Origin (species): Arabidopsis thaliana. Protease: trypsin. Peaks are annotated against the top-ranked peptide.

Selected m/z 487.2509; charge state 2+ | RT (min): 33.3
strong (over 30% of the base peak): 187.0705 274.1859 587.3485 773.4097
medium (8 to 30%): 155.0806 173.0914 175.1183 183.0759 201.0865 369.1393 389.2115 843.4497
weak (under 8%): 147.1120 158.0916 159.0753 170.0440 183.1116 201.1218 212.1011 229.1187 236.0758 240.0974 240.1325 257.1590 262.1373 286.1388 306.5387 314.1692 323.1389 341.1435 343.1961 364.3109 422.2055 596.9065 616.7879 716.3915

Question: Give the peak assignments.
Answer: 175.12 y1; 274.19 y2; 389.21 y3; 587.35 y5; 716.39 y6; 773.41 y7; 201.09 b2; 158.09 y1-NH3; 257.16 y2-NH3; 183.08 b2-H2O; 240.10 b3-H2O; 369.14 b4-H2O; 173.09 a2; 159.08 int. GE-CO; 187.07 int. GE; 201.12 int. EV-CO; 229.12 int. EV; 286.14 int. GEV; 314.17 int. VVD

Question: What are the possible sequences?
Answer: EAGEVVDVR, 0.99

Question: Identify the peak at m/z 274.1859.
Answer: The peak at m/z 274.1859 comes from y2, that is, the last 2 residues (VR), charge 1+.